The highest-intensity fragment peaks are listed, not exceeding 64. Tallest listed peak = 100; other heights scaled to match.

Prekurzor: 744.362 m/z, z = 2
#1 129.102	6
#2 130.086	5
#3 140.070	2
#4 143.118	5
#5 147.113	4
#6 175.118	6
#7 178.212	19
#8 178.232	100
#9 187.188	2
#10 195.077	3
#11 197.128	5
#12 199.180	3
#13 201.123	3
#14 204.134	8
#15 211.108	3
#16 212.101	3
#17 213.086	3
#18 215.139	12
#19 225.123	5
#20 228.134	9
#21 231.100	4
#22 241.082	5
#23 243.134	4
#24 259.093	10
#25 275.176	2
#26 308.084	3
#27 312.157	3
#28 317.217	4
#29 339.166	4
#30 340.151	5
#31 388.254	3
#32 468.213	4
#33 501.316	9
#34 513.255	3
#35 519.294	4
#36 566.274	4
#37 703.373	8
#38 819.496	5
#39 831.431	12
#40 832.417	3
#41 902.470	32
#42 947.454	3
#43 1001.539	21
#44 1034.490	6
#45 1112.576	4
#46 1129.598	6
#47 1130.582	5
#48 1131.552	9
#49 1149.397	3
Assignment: ELNPSENNAMALGK (almost certain, 99%)
Mods: none
Formula: C61H102N18O23S
Theoretical neutral mass: 1486.7086 Da
Cleavages seen: 9 of 13
Neutral mass: 1486.709 Da
Termini: one end was not made by the enzyme
Interpreted peaks:
ion	m/z
a2	215.139
y11	1131.552
y2	204.134
y1-H2O	129.102
y10	1034.490
y1-NH3	130.086
b3-NH3	340.151
b2-H2O	225.123
y1	147.113
b2	243.134
b3-H2O	339.166
y5	519.294
y11²⁺	566.274
y3	317.217
y4	388.254
y9	947.454

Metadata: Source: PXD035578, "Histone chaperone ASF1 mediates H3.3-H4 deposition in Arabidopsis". Material from Arabidopsis thaliana was analysed. The study asks whether the Arabidopsis histone chaperone ASF1 works with the HIRA (H3.3) or CAF-1 (H3.1) deposition pathway. Immunoprecipitation-mass spectrometry of tagged ASF1A and ASF1B from inflorescences identified interacting proteins, alongside genetic, chromatin and transcriptomic analyses of asf1 mutants. Protease: trypsin. Fragmentation was done with HCD.